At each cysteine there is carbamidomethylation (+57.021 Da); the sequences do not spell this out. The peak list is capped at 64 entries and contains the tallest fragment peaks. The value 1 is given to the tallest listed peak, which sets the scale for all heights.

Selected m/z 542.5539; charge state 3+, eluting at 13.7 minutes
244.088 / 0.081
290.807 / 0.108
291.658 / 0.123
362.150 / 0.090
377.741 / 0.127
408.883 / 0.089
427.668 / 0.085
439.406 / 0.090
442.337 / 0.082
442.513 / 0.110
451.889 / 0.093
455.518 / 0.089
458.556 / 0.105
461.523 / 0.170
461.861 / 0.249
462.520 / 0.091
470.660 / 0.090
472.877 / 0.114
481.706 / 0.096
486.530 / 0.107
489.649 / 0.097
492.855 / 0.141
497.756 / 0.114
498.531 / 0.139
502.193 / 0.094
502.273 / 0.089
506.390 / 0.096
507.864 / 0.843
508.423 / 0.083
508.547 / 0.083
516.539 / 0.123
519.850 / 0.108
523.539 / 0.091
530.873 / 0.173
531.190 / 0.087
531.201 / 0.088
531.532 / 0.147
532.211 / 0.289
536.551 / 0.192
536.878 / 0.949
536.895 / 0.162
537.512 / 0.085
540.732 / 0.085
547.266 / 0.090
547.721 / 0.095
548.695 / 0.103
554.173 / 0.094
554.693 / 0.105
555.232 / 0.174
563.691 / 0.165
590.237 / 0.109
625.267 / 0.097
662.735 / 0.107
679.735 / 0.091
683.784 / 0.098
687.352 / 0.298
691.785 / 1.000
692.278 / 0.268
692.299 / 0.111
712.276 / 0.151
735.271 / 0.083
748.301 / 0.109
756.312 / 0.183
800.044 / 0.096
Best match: unknown

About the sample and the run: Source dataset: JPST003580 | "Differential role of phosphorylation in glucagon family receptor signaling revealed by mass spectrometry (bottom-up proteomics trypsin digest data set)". Organism(s): Homo sapiens. Recorded for this sample: strain: FreeStyle 293-F; material: cells; treatment: biotinylated GCGR agonist; dose: 1 µM; time: 10 min. Peptides were produced with trypsin as the protease.